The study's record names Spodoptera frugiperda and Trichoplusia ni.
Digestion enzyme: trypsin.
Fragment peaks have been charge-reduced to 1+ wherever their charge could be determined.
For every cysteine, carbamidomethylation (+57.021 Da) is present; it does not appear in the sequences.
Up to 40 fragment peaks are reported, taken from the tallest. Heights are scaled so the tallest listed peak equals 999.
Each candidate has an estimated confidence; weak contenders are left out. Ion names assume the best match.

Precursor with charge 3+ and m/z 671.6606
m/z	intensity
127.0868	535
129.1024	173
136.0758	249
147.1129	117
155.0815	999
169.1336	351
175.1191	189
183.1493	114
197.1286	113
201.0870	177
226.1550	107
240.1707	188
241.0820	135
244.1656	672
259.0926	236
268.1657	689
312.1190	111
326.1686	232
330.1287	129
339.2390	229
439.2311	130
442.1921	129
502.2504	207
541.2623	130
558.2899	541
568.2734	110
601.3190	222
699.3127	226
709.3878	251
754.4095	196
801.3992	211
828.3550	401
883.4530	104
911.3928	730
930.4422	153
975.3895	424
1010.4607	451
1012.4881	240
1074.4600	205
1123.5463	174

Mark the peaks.
147.1129 = y1 +K; 244.1656 = y2 +P; 502.2504 = y4 +EE; 601.3190 = y5 +V; 801.3992 = y7 +EA; 930.4422 = y8 +E; 558.2899 = b5; 754.4095 = b7 +PV; 883.4530 = b8 +E; 1012.4881 = b9 +E; 129.1024 = y1-H2O; 226.1550 = y2-H2O; 541.2623 = b5-NH3; 312.1190 = internal-EEA-H2O; 326.1686 = internal-PVE; 330.1287 = internal-EEA

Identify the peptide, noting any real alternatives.
KSDVQPVEEAEEAVEEPK, 99%

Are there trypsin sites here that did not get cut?
1 (after K1).

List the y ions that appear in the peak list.
y1, y2, y4, y5, y7 and y8.

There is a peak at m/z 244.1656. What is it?
That's y2 at m/z 244.1656, in other words the last 2 residues (PK), charge 1+.

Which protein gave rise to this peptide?
Nucleolar protein 58 (SFRICE_027151, A0A2H1X0C1, Spodoptera frugiperda), residues 504 to 521 (not unique: other genes encoding it, 1).